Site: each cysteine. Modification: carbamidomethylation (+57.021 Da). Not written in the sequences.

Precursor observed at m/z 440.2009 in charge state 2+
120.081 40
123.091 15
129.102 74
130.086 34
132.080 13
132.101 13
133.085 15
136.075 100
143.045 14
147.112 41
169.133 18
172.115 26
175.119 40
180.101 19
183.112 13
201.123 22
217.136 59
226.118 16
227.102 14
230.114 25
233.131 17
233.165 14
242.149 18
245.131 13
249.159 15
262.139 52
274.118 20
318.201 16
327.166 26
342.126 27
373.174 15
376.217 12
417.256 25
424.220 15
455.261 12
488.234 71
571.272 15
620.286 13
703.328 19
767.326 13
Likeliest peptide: MLM[+15.9949]PEDK (0.80) / M[+15.9949]LMPEDK (0.15)
Precursor neutral mass: 878.387 Da
Fragment ions (best match): {"y1-H2O": 129.10, "y1-NH3": 130.09, "y1": 147.11, "a2": 217.14, "b2": 245.13, "y2": 262.14, "y3-H2O": 373.17, "y4": 488.23, "y5-CH4SO": 571.27}

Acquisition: The digesting enzyme was trypsin. Precursors were fragmented using HCD; instrument: Q Exactive HF.